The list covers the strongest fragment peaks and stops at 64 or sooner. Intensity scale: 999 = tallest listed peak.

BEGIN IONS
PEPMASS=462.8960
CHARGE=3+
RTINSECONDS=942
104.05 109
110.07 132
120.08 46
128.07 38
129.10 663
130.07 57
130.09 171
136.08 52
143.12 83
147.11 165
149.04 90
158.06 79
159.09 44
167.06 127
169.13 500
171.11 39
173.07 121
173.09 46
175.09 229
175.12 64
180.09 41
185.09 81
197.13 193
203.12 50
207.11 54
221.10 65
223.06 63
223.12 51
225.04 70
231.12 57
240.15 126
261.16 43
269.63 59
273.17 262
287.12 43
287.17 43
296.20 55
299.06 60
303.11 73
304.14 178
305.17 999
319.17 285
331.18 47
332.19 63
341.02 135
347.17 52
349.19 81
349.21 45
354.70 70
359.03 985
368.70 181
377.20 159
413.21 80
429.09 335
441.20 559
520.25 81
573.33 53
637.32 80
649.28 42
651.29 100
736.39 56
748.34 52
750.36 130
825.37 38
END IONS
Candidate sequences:
1. M[Oxidation]RHPVVM[Oxidation]GNWK - low, 50%
2. M[Oxidation]RHPVVMGNW[Oxidation]K - low, 50%
The doubt is over which residue is modified.
Precursor neutral mass: 1385.666 Da
Interpreted peaks (best match): y1 = 147.11, y5 = 651.29, y6 = 750.36, b2 = 304.14, b3 = 441.20, b3++ = 221.10, b4++ = 269.63, b5 = 637.32, b5++ = 319.17, b6 = 736.39, b6++ = 368.70, y1-H2O = 129.10, y1-NH3 = 130.09, b2-CH4SO = 240.15, b2-NH3 = 287.12, b3-CH4SO = 377.20, b5-CH4SO = 573.33, a3 = 413.21, int. PVV = 296.20, imm. M = 104.05, imm. H = 110.07, imm. W = 159.09

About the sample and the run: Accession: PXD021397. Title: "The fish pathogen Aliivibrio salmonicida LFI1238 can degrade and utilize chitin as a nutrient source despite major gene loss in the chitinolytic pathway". The sample was taken from Aliivibrio salmonicida LFI1238. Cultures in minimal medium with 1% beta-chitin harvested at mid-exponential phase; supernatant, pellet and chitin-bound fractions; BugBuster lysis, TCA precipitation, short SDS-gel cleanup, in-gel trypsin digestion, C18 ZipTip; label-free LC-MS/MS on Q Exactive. The sample: strain: LFI1238; medium: minimal medium with 1% beta-chitin as sole carbon source; time: mid-exponential phase. Digestion protease: trypsin. Fragmentation by HCD; spectra measured on Q Exactive.